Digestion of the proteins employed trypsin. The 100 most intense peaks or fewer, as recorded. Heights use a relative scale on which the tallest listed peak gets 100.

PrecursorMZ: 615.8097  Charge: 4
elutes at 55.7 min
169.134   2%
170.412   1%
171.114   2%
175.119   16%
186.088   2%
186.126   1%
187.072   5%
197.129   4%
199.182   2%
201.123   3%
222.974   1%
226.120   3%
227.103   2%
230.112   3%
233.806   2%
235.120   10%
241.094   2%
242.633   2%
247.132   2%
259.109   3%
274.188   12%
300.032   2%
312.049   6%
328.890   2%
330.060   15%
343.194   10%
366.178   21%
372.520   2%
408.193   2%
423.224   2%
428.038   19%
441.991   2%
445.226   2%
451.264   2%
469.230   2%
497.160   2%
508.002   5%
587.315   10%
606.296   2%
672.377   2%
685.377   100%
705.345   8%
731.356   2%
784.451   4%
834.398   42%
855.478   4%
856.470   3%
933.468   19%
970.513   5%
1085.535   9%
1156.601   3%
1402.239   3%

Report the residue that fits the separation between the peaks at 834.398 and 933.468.
The observed gap, 99.070, agrees with the residue mass of valine (V), 99.068.

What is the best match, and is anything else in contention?
* DLHPELEVIGSNADDAVPHYLR, probability 0.99

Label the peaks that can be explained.
685.377 (y5), 834.398 (b7), 366.178 (b3), 933.468 (b8), 175.119 (y1), 343.194 (y5^2), 235.120 (internal HP), 1085.535 (y9), 705.345 (b6), 187.072 (internal AD), 970.513 (y8), 855.478 (y7), 784.451 (y6), 197.129 (internal VP), 201.123 (a2), 171.114 (internal IG), 169.134 (internal VP-CO), 469.230 (internal PELE), 451.264 (y3), 186.088 (internal NA), 445.226 (b4-H2O), 227.103 (internal PE)